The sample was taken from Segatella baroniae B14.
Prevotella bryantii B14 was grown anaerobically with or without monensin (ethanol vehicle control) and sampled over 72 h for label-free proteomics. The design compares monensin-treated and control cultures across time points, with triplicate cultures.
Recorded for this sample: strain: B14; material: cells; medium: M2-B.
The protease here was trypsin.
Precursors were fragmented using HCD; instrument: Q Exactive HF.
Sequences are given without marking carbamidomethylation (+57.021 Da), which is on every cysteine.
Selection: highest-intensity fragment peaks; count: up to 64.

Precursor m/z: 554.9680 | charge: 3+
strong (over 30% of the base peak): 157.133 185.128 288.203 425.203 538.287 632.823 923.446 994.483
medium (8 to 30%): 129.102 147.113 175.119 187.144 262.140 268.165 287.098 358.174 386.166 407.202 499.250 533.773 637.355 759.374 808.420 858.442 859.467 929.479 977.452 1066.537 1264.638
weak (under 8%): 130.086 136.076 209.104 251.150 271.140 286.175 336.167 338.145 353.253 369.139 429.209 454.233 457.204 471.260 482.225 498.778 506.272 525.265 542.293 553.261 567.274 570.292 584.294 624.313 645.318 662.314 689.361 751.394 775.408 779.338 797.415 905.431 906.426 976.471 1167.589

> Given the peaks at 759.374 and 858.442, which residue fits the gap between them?
Between the peaks lies a gap of 99.068, matching valine (V), for which the residue mass is 99.068.

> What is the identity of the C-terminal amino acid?
R (arginine).

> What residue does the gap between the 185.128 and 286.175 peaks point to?
Difference 101.047, in line with threonine (T) (residue mass 101.048).

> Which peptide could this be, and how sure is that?
IATIPTHAVNQNDIR
Estimated probability: 0.99

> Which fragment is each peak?
  157.133 a2
  175.119 y1
  185.128 b2
  209.104 internal-HA
  268.165 b3-H2O
  286.175 b3
  288.203 y2
  336.167 internal-PTH
  407.202 internal-PTHA
  506.272 internal-PTHAV
  525.265 y9-NH3²⁺
  533.773 y9²⁺
  584.294 y10²⁺
  624.313 y11-NH3²⁺
  632.823 y11²⁺
  689.361 y12²⁺
  759.374 y6
  775.408 y14²⁺
  858.442 y7
  929.479 y8
  1066.537 y9
  1167.589 y10
  1264.638 y11

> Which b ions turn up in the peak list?
b2 and b3.